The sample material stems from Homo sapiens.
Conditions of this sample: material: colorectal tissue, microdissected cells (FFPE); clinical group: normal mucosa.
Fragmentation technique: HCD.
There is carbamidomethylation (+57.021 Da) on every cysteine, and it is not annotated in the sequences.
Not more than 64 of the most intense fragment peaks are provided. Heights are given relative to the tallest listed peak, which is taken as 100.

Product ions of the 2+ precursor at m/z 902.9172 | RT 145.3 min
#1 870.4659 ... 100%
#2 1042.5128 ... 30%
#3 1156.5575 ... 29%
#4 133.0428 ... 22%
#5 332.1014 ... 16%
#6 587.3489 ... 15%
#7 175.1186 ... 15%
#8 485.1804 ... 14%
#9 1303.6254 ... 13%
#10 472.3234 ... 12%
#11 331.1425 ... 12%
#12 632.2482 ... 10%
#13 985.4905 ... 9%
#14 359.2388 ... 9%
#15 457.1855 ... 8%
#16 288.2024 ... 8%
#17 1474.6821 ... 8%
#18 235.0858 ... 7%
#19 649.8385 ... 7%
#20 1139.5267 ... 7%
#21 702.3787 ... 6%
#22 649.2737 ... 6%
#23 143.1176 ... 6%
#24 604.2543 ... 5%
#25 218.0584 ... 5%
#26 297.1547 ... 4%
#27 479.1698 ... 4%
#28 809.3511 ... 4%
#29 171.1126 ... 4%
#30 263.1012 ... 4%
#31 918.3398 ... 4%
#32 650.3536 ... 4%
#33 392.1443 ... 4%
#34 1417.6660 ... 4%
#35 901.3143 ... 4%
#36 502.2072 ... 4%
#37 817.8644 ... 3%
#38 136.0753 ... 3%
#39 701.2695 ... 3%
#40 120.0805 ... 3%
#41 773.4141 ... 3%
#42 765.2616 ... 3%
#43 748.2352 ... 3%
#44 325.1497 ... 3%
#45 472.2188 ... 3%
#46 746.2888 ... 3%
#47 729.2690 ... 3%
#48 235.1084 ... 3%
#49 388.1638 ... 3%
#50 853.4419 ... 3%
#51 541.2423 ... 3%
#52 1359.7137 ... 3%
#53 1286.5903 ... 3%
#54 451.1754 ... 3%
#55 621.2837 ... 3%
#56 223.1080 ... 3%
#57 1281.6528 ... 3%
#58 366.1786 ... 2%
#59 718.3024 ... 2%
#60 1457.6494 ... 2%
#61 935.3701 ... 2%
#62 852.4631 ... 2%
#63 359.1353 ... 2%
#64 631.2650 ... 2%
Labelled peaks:
- immonium F, 120.0805
- immonium C(cam), 133.0428
- a2, 143.1176
- b2, 171.1126
- y1, 175.1186
- int(CG), 218.0584
- y2, 288.2024
- b3, 331.1425
- int(CGN), 332.1014
- y3, 359.2388
- b4, 388.1638
- y4, 472.3234
- int(CGNF), 479.1698
- b5-NH3, 485.1804
- b5, 502.2072
- y5, 587.3489
- a6, 621.2837
- b6-H2O, 631.2650
- b6-NH3, 632.2482
- b6, 649.2737
- y6, 702.3787
- b7-NH3, 746.2888
- y7, 773.4141
- y15-NH3 2+, 809.3511
- y15 2+, 817.8644
- y8-H2O, 852.4631
- y8-NH3, 853.4419
- y8, 870.4659
- b9-NH3, 918.3398
- b9, 935.3701
- y9, 985.4905
- y10, 1042.5128
- y11-NH3, 1139.5267
- y11, 1156.5575
- y12-NH3, 1286.5903
- y12, 1303.6254
- y13, 1417.6660
- y14-NH3, 1457.6494
- y14, 1474.6821
Putative IDs:
  GLCGNFNGDPADDLALR (confident, 99%)
Modified residues: only the fixed ones | Formula: C75H117N23O27S | Precursor error: -0.6 ppm | From protein: IgGFc-binding protein (FCGBP, Q9Y6R7) | Protein positions: 1001-1017